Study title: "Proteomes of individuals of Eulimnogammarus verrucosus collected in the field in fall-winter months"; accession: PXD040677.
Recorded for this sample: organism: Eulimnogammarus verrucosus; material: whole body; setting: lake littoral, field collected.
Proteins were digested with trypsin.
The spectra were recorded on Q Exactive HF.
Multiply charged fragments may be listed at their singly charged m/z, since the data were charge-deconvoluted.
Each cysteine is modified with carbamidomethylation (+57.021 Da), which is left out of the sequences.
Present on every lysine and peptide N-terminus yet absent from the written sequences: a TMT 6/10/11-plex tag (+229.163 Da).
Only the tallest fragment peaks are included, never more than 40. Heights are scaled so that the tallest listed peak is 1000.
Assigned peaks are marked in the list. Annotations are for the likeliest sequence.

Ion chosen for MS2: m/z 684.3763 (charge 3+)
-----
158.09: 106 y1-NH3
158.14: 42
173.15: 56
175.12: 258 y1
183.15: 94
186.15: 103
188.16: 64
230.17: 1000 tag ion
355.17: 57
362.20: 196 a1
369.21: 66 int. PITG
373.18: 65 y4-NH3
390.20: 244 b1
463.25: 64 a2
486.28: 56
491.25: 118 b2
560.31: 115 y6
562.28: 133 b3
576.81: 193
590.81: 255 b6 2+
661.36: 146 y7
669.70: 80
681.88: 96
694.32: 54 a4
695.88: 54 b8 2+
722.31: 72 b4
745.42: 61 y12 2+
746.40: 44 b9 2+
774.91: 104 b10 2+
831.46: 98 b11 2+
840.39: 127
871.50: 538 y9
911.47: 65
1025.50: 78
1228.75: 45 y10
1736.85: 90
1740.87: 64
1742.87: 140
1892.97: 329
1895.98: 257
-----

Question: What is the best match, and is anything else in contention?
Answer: CTACTKPITGIGGTR (secure)

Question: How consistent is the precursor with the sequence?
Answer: +0.1 ppm, based on a calculated m/z of 684.3762.

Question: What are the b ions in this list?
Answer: b1, b2, b3, b4, b6, b8, b9, b10 and b11.

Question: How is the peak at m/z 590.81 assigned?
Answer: m/z 590.81 is due to b6 2+, that is, the first 6 residues (CTACTK), charge 2+.

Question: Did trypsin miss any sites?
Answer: There are none.